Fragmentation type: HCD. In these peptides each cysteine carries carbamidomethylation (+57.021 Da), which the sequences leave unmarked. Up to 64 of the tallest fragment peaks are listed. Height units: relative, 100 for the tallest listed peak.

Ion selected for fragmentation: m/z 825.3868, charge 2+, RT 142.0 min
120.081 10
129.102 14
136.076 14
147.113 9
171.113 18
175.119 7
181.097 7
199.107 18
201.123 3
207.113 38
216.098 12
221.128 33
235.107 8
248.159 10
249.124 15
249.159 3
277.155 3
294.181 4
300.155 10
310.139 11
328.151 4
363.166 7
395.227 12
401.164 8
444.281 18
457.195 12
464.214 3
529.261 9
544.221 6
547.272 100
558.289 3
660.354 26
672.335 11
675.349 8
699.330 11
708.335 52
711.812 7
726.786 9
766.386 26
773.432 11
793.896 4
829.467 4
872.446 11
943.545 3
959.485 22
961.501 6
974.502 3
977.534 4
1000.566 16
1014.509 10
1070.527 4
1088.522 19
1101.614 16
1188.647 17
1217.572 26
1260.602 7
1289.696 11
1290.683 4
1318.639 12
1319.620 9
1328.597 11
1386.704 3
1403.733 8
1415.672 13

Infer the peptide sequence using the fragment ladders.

With m/z 825.3868 and charge 2+, the precursor has a neutral mass of 1648.759 Da.

Stepping through the y ions from the C-terminus, beginning from water plus a proton (19.018):
y1 147.113: +128.095 = K
y2 294.181: +147.068 = F
y3 395.227: +101.046 = T
y4 558.289: +163.062 = Y
y5 672.335: +114.046 = N
y7 872.446: +200.111 = a gap that may be L/I + S, or T + V (this step gives no order)
y8 959.485: +87.039 = S
y9 1088.522: +129.037 = E
y10 1217.572: +129.050 = E
y11 1318.639: +101.067 = T
y12 1415.672: +97.033 = P
Mass difference, last y ion to MH+: 234.09 = a gap that may be A + Y, or F + S, or H + P (this step gives no order)

These steps get as far as <234.09>PTEES<200.111>NYTFK, leaving the gaps open.

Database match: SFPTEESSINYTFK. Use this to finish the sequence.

The gap of 234.09 is SF, calculated 234.100.
The gap of 200.111 is SI, calculated 200.116.
The peptide's calculated mass is 1648.762 Da.

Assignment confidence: near certain, 99%
Ion assignments: 120.081 (imm(F)), 129.102 (y1-H2O), 136.076 (imm(Y)), 147.113 (y1), 207.113 (a2), 235.107 (b2), 277.155 (y2-NH3), 294.181 (y2), 310.139 (internal PTE-H2O), 328.151 (internal PTE), 395.227 (y3), 457.195 (internal PTEE), 544.221 (internal PTEES), 558.289 (y4), 672.335 (y5), 699.330 (y12-H2O++), 708.335 (y12++), 872.446 (y7), 959.485 (y8), 1070.527 (y9-H2O), 1088.522 (y9), 1217.572 (y10), 1318.639 (y11), 1415.672 (y12)